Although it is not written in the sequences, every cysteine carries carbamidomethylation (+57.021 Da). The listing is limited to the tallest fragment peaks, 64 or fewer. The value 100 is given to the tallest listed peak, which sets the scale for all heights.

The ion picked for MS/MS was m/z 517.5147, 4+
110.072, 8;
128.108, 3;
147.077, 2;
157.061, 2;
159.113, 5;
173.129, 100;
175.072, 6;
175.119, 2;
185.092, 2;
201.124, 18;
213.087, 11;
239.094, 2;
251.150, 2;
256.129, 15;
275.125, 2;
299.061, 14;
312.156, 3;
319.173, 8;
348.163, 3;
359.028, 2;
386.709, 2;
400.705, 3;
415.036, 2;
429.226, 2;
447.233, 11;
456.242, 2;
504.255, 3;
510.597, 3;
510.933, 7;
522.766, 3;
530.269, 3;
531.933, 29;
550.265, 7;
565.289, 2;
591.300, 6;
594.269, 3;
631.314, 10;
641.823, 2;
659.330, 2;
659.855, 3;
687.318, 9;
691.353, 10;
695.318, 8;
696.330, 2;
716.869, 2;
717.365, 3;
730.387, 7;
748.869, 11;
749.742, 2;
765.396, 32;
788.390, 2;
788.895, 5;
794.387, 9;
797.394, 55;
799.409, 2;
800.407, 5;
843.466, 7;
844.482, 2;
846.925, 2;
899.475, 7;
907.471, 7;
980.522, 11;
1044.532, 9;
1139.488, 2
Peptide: SLSSVPDVTHHLVTM(ox)QSGR
Confidence in the match: very strong, 99%
Alternatives: none close
PTMs: oxidation on M15; Elemental formula: C86H143N27O30S; Backbone bonds with an ion: 15 of 18; Order not shown by the fragments: S1-L2, S17-G18
Peak identities:
110.072, 8 <immonium H>;
128.108, 3 <?>;
147.077, 2 <internal-SS-CO>;
157.061, 2 <internal-SS-H2O>;
159.113, 5 <?>;
173.129, 100 <a_2>;
175.072, 6 <internal-SS>;
175.119, 2 <y_1>;
185.092, 2 <internal-PD-CO>;
201.124, 18 <b_2>;
213.087, 11 <internal-PD>;
239.094, 2 <?>;
251.150, 2 <internal-HL>;
256.129, 15 <?>;
275.125, 2 <internal-HH>;
299.061, 14 <?>;
312.156, 3 <internal-VPD>;
319.173, 8 <y_3>;
348.163, 3 <y_6++>;
359.028, 2 <?>;
386.709, 2 <?>;
400.705, 3 <?>;
415.036, 2 <?>;
429.226, 2 <y_4-H2O>;
447.233, 11 <y_4>;
456.242, 2 <b_5-H2O>;
504.255, 3 <?>;
510.597, 3 <?>;
510.933, 7 <?>;
522.766, 3 <y_9++>;
530.269, 3 <y_5-CH4SO>;
531.933, 29 <y_14+++>;
550.265, 7 <internal-PDVTH>;
565.289, 2 <?>;
591.300, 6 <y_10++>;
594.269, 3 <y_5>;
631.314, 10 <y_6-CH4SO>;
641.823, 2 <y_11++>;
659.330, 2 <?>;
659.855, 3 <?>;
687.318, 9 <?>;
691.353, 10 <y_12++>;
695.318, 8 <y_6>;
696.330, 2 <?>;
716.869, 2 <y_13-CH4SO++>;
717.365, 3 <y_13-CH4SO++ iso1>;
730.387, 7 <y_7-CH4SO>;
748.869, 11 <y_13++>;
749.742, 2 <?>;
765.396, 32 <y_14-CH4SO++>;
788.390, 2 <y_14-H2O++>;
788.895, 5 <?>;
794.387, 9 <y_7>;
797.394, 55 <y_14++>;
799.409, 2 <?>;
800.407, 5 <?>;
843.466, 7 <y_8-CH4SO>;
844.482, 2 <?>;
846.925, 2 <y_15++>;
899.475, 7 <?>;
907.471, 7 <y_8>;
980.522, 11 <?>;
1044.532, 9 <y_9>;
1139.488, 2 <?>

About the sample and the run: The sample was obtained from Homo sapiens. Proteolytic enzyme: trypsin. The spectra were recorded with HCD fragmentation.